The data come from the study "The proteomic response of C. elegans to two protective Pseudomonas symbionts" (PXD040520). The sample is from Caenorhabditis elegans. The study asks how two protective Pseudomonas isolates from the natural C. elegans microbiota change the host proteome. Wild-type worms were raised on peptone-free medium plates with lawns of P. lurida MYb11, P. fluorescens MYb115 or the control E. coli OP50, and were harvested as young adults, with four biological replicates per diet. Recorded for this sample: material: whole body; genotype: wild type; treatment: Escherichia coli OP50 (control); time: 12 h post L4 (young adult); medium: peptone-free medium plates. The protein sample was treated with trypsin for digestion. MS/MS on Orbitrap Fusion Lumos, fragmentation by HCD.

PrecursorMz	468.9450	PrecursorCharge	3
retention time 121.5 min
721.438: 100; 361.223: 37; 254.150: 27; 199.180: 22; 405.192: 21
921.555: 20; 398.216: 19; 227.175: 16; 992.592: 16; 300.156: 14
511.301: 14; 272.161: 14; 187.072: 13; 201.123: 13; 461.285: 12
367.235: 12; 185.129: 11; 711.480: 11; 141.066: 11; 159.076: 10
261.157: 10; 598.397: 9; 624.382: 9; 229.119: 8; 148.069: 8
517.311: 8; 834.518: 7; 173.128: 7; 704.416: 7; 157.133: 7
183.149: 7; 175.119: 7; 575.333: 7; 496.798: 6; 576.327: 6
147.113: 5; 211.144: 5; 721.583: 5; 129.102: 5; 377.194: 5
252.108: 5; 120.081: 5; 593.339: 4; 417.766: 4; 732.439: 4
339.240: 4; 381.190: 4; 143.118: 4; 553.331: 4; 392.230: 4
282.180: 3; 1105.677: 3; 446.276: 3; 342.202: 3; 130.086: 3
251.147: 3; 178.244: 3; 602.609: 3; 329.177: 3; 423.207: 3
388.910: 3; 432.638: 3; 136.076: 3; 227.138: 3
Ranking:
* ADILASLPLLHNK | 99%
PTMs: none
Chemical formula: C64H109N17O18
Error: -0.3 ppm
Bonds covered: 11 of 12
Protein's organism: Caenorhabditis elegans
Observed mass: 1403.813 Da
Stretches of unproven order: A1-D2
Annotation:
721.438: 100 [y6]; 361.223: 37 [y6(2+)]; 254.150: 27 [?]; 199.180: 22 [int IL-CO]; 405.192: 21 [?]
921.555: 20 [y8]; 398.216: 19 [y3]; 227.175: 16 [int IL]; 992.592: 16 [y9]; 300.156: 14 [b3]
511.301: 14 [y4]; 272.161: 14 [a3]; 187.072: 13 [b2]; 201.123: 13 [int SL]; 461.285: 12 [y8(2+)]
367.235: 12 [?]; 185.129: 11 [int LA]; 711.480: 11 [?]; 141.066: 11 [?]; 159.076: 10 [a2]
261.157: 10 [y2]; 598.397: 9 [?]; 624.382: 9 [y5]; 229.119: 8 [int DI]; 148.069: 8 [?]
517.311: 8 [?]; 834.518: 7 [y7]; 173.128: 7 [int SL-CO]; 704.416: 7 [y6-NH3]; 157.133: 7 [int LA-CO]
183.149: 7 [int LP-CO]; 175.119: 7 [?]; 575.333: 7 [int PLLHN]; 496.798: 6 [y9(2+)]; 576.327: 6 [?]
147.113: 5 [y1]; 211.144: 5 [int LP]; 721.583: 5 [?]; 129.102: 5 [y1-H2O]; 377.194: 5 [?]
252.108: 5 [int HN]; 120.081: 5 [?]; 593.339: 4 [?]; 417.766: 4 [y7(2+)]; 732.439: 4 [?]
339.240: 4 [?]; 381.190: 4 [y3-NH3]; 143.118: 4 [?]; 553.331: 4 [?]; 392.230: 4 [?]
282.180: 3 [?]; 1105.677: 3 [y10]; 446.276: 3 [?]; 342.202: 3 [int DIL]; 130.086: 3 [y1-NH3]
251.147: 3 [?]; 178.244: 3 [?]; 602.609: 3 [?]; 329.177: 3 [?]; 423.207: 3 [?]
388.910: 3 [?]; 432.638: 3 [?]; 136.076: 3 [?]; 227.138: 3 [?]